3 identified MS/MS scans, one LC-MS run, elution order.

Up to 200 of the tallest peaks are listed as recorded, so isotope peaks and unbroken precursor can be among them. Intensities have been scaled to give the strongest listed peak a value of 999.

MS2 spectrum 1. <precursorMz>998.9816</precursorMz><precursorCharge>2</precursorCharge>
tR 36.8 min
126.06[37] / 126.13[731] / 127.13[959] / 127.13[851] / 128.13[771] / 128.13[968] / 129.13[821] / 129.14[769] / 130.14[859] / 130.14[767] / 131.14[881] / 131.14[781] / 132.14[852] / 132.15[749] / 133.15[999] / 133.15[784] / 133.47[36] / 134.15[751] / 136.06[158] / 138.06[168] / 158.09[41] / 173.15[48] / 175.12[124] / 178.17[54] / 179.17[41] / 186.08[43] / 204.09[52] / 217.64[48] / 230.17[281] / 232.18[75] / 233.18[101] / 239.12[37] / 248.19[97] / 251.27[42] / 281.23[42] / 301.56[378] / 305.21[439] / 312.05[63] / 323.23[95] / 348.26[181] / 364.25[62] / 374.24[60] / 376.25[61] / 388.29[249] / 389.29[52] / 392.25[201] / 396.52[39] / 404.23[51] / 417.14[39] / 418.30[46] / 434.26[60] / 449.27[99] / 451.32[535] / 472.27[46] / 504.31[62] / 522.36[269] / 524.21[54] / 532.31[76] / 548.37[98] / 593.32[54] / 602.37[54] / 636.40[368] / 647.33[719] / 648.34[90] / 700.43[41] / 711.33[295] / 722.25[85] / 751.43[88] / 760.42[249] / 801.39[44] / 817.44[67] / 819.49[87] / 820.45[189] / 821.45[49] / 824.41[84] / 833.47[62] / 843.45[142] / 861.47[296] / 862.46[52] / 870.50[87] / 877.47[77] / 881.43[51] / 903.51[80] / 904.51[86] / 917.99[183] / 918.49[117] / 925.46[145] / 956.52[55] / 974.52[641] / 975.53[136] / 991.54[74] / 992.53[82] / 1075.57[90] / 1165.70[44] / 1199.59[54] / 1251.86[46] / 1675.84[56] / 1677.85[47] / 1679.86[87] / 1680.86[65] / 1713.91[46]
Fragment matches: [(451.32, "y1"), (522.36, "y2"), (636.40, "y3"), (751.43, "y4"), (392.25, "b1"), (449.27, "b2"), (711.33, "b4"), (824.41, "b5"), (925.46, "b6"), (820.45, "y5-H3PO4"), (877.47, "y6-H3PO4"), (974.52, "y7-H3PO4"), (1075.57, "y8-H3PO4"), (532.31, "b3-CH4SO"), (647.33, "b4-CH4SO"), (760.42, "b5-CH4SO"), (861.47, "b6-CH4SO"), (364.25, "a1"), (305.21, "intact tag"), (126.13, "tag reporter"), (127.13, "tag reporter"), (127.13, "tag reporter"), (128.13, "tag reporter"), (128.13, "tag reporter"), (129.13, "tag reporter"), (129.14, "tag reporter"), (130.14, "tag reporter"), (130.14, "tag reporter"), (131.14, "tag reporter"), (131.14, "tag reporter"), (132.14, "tag reporter"), (132.15, "tag reporter"), (133.15, "tag reporter"), (133.15, "tag reporter"), (134.15, "tag reporter"), (648.34, "b4-CH4SO isotope"), (821.45, "y5-H3PO4 isotope"), (862.46, "b6-CH4SO isotope"), (975.53, "y7-H3PO4 isotope")]
Best candidate: (tmtpro)-SGM(ox)DLTPGS(ph)DNAK(tmtpro), confident, 99%
Chemical formula: C67[13C]14H136N17[15N]4O32PS
Calculated mass: 1995.9470 Da
Precursor error: +0.8 ppm
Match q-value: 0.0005

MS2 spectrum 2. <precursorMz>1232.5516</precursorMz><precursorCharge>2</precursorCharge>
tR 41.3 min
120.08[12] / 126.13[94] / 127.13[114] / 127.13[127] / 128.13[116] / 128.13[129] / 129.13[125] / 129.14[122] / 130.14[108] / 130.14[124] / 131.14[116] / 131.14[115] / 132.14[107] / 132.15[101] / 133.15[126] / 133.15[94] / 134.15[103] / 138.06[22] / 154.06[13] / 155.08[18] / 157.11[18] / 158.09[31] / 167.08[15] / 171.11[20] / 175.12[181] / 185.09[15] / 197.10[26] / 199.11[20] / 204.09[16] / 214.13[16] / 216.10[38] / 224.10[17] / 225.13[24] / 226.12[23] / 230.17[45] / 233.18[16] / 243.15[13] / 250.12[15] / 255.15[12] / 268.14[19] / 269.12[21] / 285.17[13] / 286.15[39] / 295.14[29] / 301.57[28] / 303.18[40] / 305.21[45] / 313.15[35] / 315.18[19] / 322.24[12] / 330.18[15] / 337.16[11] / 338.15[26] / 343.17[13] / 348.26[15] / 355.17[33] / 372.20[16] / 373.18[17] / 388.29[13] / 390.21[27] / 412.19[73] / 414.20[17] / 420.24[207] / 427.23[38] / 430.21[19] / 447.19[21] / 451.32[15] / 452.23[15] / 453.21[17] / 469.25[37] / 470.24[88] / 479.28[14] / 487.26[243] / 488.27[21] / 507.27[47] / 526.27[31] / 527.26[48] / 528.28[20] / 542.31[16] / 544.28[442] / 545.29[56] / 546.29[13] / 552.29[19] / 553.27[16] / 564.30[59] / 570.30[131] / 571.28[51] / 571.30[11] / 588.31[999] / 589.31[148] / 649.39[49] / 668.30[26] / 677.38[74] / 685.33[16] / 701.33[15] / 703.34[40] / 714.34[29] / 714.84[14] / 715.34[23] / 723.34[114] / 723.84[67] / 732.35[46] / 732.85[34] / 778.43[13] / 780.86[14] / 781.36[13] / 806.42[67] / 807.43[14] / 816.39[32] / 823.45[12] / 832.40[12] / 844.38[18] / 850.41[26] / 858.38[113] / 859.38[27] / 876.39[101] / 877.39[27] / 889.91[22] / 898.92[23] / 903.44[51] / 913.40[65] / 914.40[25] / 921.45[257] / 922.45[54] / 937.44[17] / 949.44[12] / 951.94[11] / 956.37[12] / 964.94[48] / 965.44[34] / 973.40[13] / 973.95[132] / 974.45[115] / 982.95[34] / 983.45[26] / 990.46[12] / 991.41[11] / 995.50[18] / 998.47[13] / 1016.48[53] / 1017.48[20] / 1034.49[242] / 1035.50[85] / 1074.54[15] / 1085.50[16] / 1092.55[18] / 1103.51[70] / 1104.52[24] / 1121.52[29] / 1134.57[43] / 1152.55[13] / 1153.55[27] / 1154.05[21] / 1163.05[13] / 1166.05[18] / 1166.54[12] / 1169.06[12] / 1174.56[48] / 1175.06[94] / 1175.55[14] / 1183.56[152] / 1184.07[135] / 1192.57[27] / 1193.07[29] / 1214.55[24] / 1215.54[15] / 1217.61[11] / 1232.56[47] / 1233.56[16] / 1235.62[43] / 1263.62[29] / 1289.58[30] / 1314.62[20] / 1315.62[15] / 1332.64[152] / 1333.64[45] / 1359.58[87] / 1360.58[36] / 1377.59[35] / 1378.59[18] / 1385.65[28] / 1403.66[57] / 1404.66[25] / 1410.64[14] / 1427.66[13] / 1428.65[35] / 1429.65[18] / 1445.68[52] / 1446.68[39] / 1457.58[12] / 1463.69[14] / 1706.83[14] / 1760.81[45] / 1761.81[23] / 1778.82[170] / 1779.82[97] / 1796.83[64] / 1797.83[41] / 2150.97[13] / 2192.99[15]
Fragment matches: [(175.12, "y1"), (303.18, "y2"), (390.21, "y3"), (487.26, "y4"), (588.31, "y5"), (703.34, "y6"), (850.41, "y7"), (937.44, "y8"), (1034.49, "y9"), (420.24, "b1"), (507.27, "b2"), (564.30, "b3"), (677.38, "b4"), (806.42, "b5"), (921.45, "b6"), (1134.57, "b8"), (1263.62, "b9"), (157.11, "y1-H2O"), (158.09, "y1-NH3"), (285.17, "y2-H2O"), (286.15, "y2-NH3"), (372.20, "y3-H2O"), (373.18, "y3-NH3"), (469.25, "y4-H2O"), (470.24, "y4-NH3"), (570.30, "y5-H2O"), (571.28, "y5-NH3"), (685.33, "y6-H2O"), (832.40, "y7-H2O"), (1016.48, "y9-H2O"), (1103.51, "y10-H3PO4"), (1445.68, "y13-H3PO4"), (723.34, "y13-H3PO4++"), (780.86, "y14-H3PO4++"), (973.95, "y18-H3PO4++"), (903.44, "b6-H2O"), (1332.64, "b10-H3PO4"), (1778.82, "b14-H3PO4"), (889.91, "b14-H3PO4++"), (479.28, "a2"), (649.39, "a4"), (778.43, "a5"), (1235.62, "a9"), (1183.56, "precursor-H3PO4++"), (1232.56, "precursor++"), (167.08, "internal PS-H2O"), (171.11, "internal GL"), (185.09, "internal PS"), (199.11, "internal TP"), (214.13, "internal GR"), (216.10, "internal SQ"), (295.14, "internal PSQ-H2O"), (313.15, "internal PSQ"), (343.17, "internal GRE"), (414.20, "internal TPSQ"), (447.19, "internal PSFD"), (120.08, "immonium F"), (305.21, "intact tag"), (126.13, "tag reporter"), (127.13, "tag reporter"), (127.13, "tag reporter"), (128.13, "tag reporter"), (128.13, "tag reporter"), (129.13, "tag reporter"), (129.14, "tag reporter"), (130.14, "tag reporter"), (130.14, "tag reporter"), (131.14, "tag reporter"), (131.14, "tag reporter"), (132.14, "tag reporter"), (132.15, "tag reporter"), (133.15, "tag reporter"), (133.15, "tag reporter"), (134.15, "tag reporter"), (488.27, "y4 isotope"), (571.30, "y5-H2O isotope"), (589.31, "y5 isotope"), (723.84, "y13-H3PO4++ isotope"), (781.36, "y14-H3PO4++ isotope"), (807.43, "b5 isotope"), (922.45, "b6 isotope"), (974.45, "y18-H3PO4++ isotope"), (1017.48, "y9-H2O isotope"), (1035.50, "y9 isotope"), (1104.52, "y10-H3PO4 isotope"), (1184.07, "precursor-H3PO4++ isotope"), (1333.64, "b10-H3PO4 isotope"), (1446.68, "y13-H3PO4 isotope"), (1779.82, "b14-H3PO4 isotope")]
Best candidate: (tmtpro)-DSGLEDGRES(ph)PSFDTPSQR, confident, 99%
Chemical formula: C92[13C]7H156N27[15N]2O42P
Calculated mass: 2463.0876 Da
Precursor error: +0.4 ppm
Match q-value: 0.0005

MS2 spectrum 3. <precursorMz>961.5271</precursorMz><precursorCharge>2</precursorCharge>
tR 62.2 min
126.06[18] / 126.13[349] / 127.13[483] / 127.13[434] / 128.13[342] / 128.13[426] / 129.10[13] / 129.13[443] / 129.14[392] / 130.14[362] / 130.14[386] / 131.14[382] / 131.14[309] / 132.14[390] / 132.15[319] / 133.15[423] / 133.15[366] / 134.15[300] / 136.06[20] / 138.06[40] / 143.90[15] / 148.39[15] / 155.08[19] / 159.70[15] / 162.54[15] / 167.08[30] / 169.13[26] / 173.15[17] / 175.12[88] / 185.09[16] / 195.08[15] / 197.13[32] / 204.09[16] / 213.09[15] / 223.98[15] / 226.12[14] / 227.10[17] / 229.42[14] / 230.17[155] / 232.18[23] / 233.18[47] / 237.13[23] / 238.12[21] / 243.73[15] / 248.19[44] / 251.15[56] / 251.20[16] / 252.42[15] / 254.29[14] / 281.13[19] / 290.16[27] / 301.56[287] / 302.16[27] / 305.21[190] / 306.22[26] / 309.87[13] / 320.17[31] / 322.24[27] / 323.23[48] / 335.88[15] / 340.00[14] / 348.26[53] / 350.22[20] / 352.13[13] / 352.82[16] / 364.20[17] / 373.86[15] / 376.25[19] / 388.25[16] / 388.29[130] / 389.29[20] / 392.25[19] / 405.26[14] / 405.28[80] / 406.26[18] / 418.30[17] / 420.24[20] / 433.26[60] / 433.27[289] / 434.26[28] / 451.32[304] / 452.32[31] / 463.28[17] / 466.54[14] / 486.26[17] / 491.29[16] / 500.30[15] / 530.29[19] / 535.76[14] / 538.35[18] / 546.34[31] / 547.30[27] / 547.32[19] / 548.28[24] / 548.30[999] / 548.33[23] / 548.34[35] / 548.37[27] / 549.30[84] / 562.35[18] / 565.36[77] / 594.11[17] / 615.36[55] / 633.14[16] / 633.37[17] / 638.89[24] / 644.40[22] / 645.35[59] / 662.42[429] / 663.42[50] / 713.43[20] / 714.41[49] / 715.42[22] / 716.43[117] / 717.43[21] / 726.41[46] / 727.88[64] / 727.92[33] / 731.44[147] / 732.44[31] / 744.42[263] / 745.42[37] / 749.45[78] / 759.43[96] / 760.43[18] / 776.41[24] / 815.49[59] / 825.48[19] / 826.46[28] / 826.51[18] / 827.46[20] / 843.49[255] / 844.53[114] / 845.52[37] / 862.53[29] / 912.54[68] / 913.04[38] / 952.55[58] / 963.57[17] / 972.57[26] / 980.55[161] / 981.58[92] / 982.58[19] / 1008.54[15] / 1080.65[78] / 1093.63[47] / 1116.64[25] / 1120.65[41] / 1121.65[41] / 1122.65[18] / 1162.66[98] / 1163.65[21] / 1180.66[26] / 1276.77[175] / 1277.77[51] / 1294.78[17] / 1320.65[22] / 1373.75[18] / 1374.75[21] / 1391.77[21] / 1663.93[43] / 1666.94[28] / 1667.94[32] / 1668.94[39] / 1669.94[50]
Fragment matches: [(451.32, "y1"), (565.36, "y2"), (662.42, "y3"), (1374.75, "y9"), (433.27, "b1"), (548.30, "b2"), (645.35, "b3"), (744.42, "b4"), (843.49, "b5"), (980.55, "b6"), (1093.63, "b7"), (547.32, "b7++"), (548.34, "y2-NH3"), (644.40, "y3-H2O"), (731.44, "y4-H3PO4"), (844.53, "y5-H3PO4"), (981.58, "y6-H3PO4"), (491.29, "y6-H3PO4++"), (1080.65, "y7-H3PO4"), (1276.77, "y9-H3PO4"), (638.89, "y9-H3PO4++"), (530.29, "b2-H2O"), (726.41, "b4-H2O"), (825.48, "b5-H2O"), (826.46, "b5-NH3"), (1162.66, "b8-H3PO4"), (1373.75, "b10-H3PO4"), (405.28, "a1"), (716.43, "a4"), (815.49, "a5"), (952.55, "a6"), (912.54, "precursor-H3PO4++"), (169.13, "internal PV-CO"), (185.09, "internal DP-CO"), (197.13, "internal PV"), (213.09, "internal DP"), (237.13, "internal VH"), (251.15, "internal HL"), (350.22, "internal VHL"), (433.26, "internal PVVH"), (546.34, "internal PVVHL"), (305.21, "intact tag"), (126.13, "tag reporter"), (127.13, "tag reporter"), (127.13, "tag reporter"), (128.13, "tag reporter"), (128.13, "tag reporter"), (129.13, "tag reporter"), (129.14, "tag reporter"), (130.14, "tag reporter"), (130.14, "tag reporter"), (131.14, "tag reporter"), (131.14, "tag reporter"), (132.14, "tag reporter"), (132.15, "tag reporter"), (133.15, "tag reporter"), (133.15, "tag reporter"), (134.15, "tag reporter"), (306.22, "intact tag isotope"), (434.26, "internal PVVH isotope"), (452.32, "y1 isotope"), (663.42, "y3 isotope"), (717.43, "a4 isotope"), (732.44, "y4-H3PO4 isotope"), (745.42, "b4 isotope"), (827.46, "b5-NH3 isotope"), (845.52, "y5-H3PO4 isotope"), (913.04, "precursor-H3PO4++ isotope"), (982.58, "y6-H3PO4 isotope"), (1163.65, "b8-H3PO4 isotope"), (1277.77, "y9-H3PO4 isotope")]
Best candidate: (tmtpro)-QDPVVHLS(ph)PNK(tmtpro), confident, 99%
Chemical formula: C70[13C]14H139N18[15N]4O26P
Calculated mass: 1921.0320 Da
Precursor error: +4.0 ppm
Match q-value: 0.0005

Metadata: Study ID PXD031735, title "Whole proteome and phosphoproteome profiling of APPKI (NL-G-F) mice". Species of origin: Mus musculus. Sample conditions: material: brain. Digestion protease: trypsin. Data were collected with HCD fragmentation on Q Exactive HF.